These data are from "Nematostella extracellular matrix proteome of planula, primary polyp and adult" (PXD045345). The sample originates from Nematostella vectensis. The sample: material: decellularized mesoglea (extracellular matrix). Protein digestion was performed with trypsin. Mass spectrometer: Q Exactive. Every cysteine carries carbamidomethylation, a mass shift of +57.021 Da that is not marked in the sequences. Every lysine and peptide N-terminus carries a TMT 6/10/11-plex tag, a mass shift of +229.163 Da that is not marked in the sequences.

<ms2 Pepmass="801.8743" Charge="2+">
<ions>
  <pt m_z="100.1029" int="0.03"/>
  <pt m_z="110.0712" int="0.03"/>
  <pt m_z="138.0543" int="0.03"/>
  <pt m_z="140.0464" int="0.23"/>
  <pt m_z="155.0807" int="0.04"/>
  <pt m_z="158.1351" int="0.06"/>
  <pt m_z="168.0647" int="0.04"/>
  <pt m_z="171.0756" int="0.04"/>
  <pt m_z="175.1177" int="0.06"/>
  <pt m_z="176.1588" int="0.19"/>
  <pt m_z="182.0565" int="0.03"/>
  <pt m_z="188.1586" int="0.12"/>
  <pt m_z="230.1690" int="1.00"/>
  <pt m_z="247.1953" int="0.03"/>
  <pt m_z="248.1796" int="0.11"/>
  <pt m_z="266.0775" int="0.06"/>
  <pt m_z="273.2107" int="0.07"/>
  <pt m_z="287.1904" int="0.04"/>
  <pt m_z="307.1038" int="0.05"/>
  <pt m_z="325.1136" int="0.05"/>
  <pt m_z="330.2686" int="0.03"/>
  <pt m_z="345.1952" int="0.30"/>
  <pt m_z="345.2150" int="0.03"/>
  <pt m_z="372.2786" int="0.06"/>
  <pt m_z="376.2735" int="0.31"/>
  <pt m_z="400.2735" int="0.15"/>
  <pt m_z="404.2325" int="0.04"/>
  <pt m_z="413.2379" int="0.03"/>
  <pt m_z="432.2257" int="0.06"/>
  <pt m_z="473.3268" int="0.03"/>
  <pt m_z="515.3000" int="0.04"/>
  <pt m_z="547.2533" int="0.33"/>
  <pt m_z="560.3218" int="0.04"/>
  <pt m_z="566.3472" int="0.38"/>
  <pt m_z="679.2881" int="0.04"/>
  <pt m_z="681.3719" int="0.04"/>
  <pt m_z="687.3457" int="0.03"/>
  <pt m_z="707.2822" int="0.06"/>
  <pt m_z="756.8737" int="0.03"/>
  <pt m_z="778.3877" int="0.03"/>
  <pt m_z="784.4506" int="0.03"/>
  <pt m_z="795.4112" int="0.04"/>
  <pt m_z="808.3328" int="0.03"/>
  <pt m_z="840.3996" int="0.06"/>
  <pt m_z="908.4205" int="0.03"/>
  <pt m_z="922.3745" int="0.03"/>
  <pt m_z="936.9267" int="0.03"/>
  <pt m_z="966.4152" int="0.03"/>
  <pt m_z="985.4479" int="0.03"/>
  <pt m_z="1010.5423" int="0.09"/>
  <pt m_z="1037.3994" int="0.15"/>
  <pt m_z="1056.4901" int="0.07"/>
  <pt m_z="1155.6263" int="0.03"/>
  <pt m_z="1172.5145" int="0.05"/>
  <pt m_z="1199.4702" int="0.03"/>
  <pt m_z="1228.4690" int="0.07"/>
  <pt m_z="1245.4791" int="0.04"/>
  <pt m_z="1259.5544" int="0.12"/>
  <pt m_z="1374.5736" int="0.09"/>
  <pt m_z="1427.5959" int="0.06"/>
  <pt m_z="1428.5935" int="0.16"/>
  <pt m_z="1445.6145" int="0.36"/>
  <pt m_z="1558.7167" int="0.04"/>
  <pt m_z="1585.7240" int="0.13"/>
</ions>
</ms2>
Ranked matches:
- DSDCTNDW[Trp->Kynurenin]K (confidence 90%)
Modified residues: oxidation to kynurenine on W8
Chemical formula: C60[13C]8H105N15[15N]2O25S
Calculated mass: 1601.7397 Da
Precursor error: -3.5 ppm
Matched intensity: 48%
Source protein: WAP domain-containing protein (NEMVEDRAFT_v1g113727, A7SCV5)
Position in protein: 135-143
Measured neutral mass: 1601.734 Da
Assigned peaks:
* 230.1690 = intact tag
* 566.3472 = y2
* 547.2533 = b3
* 376.2735 = y1
* 345.1952 = b1
* 1037.3994 = b7
* 1056.4901 = y6
* 707.2822 = b4
* 432.2257 = b2
* 681.3719 = y3
* 404.2325 = a2
* 795.4112 = y4
* 679.2881 = a4
* 808.3328 = b5
* 922.3745 = b6
* 778.3877 = y4-NH3